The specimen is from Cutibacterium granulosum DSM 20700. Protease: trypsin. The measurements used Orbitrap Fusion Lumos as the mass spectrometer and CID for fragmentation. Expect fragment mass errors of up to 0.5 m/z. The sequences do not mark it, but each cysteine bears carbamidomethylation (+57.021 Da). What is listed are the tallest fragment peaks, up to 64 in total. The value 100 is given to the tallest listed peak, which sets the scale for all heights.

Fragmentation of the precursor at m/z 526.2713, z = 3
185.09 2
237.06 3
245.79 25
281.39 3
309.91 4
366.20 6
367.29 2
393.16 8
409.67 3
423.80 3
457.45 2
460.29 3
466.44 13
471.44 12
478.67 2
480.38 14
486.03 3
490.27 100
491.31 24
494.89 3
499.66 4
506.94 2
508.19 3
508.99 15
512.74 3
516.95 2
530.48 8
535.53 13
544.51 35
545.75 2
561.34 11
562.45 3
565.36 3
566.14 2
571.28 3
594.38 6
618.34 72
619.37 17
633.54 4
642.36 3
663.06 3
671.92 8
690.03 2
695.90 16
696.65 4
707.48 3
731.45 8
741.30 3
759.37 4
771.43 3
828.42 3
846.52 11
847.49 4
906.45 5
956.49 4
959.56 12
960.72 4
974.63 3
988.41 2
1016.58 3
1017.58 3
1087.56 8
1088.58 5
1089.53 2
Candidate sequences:
1. VIDHMYSIGAPFAR (firm)
Chemical formula: C72H109N19O19S
Calculated monoisotopic mass: 1575.7868 Da
Share of listed intensity explained: 70%
Bond coverage: 6 of 13
Precursor neutral mass: 1575.792 Da
Order not fixed by the main ion series: V1-Y6, F12-R14
Peaks accounted for: {"y4": 490.27, "y6": 618.34, "b10^2+": 544.51, "y4^2+": 245.79, "y6 M+1": 619.37, "b9^2+": 508.99, "b8^2+": 480.38, "b10-18^2+": 535.53, "b8-18^2+": 471.44, "b8": 959.56, "y5": 561.34, "b7": 846.52, "b10": 1087.56, "y7": 731.45, "y3": 393.16, "y7^2+": 366.20, "b10 M+1": 1088.58, "b7 M+1": 847.49, "b8 M+1": 960.72, "b6": 759.37, "y8^2+": 409.67, "b7-18": 828.42, "y5 M+1": 562.45, "b9": 1016.58, "b7^2+": 423.80, "a2": 185.09}